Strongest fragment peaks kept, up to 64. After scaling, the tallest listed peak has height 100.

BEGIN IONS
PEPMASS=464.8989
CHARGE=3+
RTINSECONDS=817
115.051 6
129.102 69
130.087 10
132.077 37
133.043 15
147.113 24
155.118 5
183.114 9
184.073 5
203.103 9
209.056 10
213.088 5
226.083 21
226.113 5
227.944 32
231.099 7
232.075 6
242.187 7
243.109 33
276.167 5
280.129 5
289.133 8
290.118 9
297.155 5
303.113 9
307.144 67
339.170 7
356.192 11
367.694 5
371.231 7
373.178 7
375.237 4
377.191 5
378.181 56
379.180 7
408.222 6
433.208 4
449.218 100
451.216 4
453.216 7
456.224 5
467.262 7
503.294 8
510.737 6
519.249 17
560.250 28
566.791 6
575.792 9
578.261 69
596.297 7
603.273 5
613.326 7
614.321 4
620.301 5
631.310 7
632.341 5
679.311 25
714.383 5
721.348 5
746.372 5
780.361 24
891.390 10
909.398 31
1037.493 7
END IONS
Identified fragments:
- y1, 147.11
- y2, 307.14
- y3, 378.18
- y4, 449.22
- y5, 578.26
- y6, 679.31
- y7, 780.36
- y8, 909.40
- y9, 1037.49
- y9(2+), 519.25
- y10(2+), 575.79
- b2, 243.11
- b3, 356.19
- b5, 613.33
- b6, 714.38
- y1-18, 129.10
- y1-17, 130.09
- y2-18, 289.13
- y2-17, 290.12
- y5-18, 560.25
- y8-18, 891.39
- y9-17(2+), 510.74
- y10-18(2+), 566.79
- y11-17(2+), 631.31
- b2-17, 226.08
- b3-17, 339.17
- b4-17, 467.26
- internal TT, 203.10
- internal ET-18, 213.09
- internal ET, 231.10
- internal AC[Carbamidomethyl], 232.08
- internal LK, 242.19
- internal AAC[Carbamidomethyl], 303.11
- internal LKE, 371.23
- Imm-C(cam), 133.04
Candidates: {"NQLKETTEAAC[Carbamidomethyl]K": "99%"}
Mods: carbamidomethylation on C11 | Theoretical neutral mass: 1391.6715 Da | Bonds covered: 10 of 11 | Precursor neutral mass: 1391.675 Da | Residues the ladder does not order: N1-Q2

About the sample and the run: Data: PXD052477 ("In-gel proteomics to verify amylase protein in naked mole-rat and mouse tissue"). The study covers Mus musculus and Heterocephalus glaber. The sample: extract: in-gel tryptic digest. Protease: trypsin. Fragment spectra were generated by HCD and measured on Orbitrap Exploris 480.